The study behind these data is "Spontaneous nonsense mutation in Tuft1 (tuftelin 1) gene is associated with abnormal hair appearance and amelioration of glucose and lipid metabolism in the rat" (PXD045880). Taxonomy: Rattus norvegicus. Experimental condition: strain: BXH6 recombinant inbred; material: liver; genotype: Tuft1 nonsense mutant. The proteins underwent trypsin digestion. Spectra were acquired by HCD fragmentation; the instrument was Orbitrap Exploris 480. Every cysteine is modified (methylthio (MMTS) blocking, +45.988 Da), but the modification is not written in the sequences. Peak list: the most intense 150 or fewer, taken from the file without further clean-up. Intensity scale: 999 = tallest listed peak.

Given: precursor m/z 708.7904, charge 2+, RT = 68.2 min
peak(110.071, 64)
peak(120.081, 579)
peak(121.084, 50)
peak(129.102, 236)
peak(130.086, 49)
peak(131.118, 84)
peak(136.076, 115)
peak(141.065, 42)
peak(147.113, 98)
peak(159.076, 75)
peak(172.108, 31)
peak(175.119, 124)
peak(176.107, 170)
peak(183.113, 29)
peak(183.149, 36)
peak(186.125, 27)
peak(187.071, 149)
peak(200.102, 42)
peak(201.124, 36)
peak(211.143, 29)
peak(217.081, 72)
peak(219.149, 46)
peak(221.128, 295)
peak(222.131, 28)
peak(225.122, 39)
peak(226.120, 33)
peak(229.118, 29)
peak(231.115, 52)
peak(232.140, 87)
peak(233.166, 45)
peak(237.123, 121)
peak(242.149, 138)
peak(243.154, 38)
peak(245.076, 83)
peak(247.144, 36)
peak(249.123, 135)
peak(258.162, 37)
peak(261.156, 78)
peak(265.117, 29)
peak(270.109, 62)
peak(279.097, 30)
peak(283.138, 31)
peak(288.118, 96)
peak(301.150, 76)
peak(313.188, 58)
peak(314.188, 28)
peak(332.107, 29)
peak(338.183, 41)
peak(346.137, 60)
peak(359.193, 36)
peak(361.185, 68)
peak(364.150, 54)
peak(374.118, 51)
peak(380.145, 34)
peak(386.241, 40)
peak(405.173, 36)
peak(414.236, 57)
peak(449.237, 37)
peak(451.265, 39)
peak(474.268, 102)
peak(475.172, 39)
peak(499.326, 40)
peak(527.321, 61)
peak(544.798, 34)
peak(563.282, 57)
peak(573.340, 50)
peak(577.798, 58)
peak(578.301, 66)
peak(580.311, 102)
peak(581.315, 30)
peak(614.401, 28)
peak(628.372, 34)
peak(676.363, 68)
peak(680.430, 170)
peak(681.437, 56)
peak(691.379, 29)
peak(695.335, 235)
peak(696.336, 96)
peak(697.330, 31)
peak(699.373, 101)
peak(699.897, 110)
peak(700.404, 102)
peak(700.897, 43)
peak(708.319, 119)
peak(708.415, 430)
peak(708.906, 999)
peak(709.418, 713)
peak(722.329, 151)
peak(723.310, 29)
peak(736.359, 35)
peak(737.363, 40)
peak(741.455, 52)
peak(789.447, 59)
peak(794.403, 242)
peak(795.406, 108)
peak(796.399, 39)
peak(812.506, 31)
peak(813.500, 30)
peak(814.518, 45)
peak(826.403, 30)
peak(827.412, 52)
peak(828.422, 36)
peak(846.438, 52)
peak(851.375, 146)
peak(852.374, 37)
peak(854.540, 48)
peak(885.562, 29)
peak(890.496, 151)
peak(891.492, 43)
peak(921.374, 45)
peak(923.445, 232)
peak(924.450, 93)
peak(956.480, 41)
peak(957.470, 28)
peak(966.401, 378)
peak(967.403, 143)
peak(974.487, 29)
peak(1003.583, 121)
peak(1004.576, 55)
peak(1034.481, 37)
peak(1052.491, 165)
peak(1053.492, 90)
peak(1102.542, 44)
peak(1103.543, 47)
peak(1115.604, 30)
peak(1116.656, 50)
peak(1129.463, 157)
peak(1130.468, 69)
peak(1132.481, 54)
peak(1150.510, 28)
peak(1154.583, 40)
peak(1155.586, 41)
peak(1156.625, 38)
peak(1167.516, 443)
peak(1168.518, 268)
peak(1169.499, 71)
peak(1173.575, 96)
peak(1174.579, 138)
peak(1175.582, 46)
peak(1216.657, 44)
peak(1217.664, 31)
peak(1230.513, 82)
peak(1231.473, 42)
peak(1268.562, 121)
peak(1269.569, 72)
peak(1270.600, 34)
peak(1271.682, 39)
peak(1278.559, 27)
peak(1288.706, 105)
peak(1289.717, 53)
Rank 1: GETYDECVLEGR (prob. 99%)
Modifications: only the fixed ones | Elemental formula: C57H89N15O23S2 | Error: -2.4 ppm | Intensity explained: 16% | Cleavages seen: 10 of 11 | Protein's organism: Rattus norvegicus | Measured neutral mass: 1415.566 Da | Order taken from the database: G1-E2
Fragment annotation:
  175.12 y1
  232.14 y2
  361.19 y3
  474.27 y4
  573.34 y5
  722.33 y6
  851.38 y7
  966.40 y8
  1129.46 y9
  1230.51 y10
  187.07 b2
  288.12 b3
  270.11 b3-H2O
  159.08 a2
  380.15 int TYD
  136.08 imm(Y)
  852.37 y7 iso1
  967.40 y8 iso1
  1130.47 y9 iso1
Likely co-fragmented peptide: KGDILTLLNSTNK (2+), giving y1 147.11, b2 186.13, y2 261.16, b3 301.15, b4 414.24, y4 449.24, b5 527.32, y5 563.28, y6 676.36, b7 741.46, y7 789.45, y8 890.50, y9 1003.58, y10 1116.66, y12 1288.71